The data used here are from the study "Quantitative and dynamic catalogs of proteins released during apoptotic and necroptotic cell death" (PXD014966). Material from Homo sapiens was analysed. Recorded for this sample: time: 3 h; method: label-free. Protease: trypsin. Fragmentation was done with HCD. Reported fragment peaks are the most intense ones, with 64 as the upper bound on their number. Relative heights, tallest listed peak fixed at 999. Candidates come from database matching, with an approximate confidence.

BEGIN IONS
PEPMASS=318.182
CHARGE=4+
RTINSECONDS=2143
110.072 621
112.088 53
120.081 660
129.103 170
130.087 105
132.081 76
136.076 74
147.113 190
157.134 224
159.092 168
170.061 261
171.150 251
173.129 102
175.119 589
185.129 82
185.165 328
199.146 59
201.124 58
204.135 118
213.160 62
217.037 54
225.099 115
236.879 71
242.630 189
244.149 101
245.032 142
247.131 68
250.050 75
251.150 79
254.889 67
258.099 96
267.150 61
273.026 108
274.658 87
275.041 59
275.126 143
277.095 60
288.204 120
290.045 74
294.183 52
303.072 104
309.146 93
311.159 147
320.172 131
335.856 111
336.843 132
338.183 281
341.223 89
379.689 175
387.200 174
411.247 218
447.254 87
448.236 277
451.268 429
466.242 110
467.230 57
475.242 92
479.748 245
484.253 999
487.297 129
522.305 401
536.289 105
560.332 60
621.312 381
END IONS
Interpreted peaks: 175.119 is y(1)+ +R, 387.200 is y(3)+ +PD, 484.253 is y(4)+ +P, 242.630 is y(4)++, 621.312 is y(5)+ +H, 311.159 is y(5)++, 379.689 is y(6)++ +H, 479.748 is y(8)++ +SL, 536.289 is y(9)++ +L, 199.146 is b(2)+ +VV, 466.242 is y(4)-H2O+, 467.230 is y(4)-NH3+, 171.150 is a(2)+, 320.172 is SLH-H2O internal, 338.183 is SLH internal, 451.268 is LSLH internal, 475.242 is SLHH internal, 110.072 is immonium H, 112.088 is immonium R-NH3
Candidate sequences:
  VVLSLHHPPDR - 99%
PTMs: none
Calculated mass: 1268.6990 Da
Explained intensity: 46%
Backbone bonds with an ion: 7 of 10
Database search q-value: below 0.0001
Protein match: Nuclear pore complex protein Nup98-Nup96 (NUP98, P52948)
Position in protein: 1757-1767
Observed mass: 1268.699 Da
Order taken from the database: S4-L5, P9-D10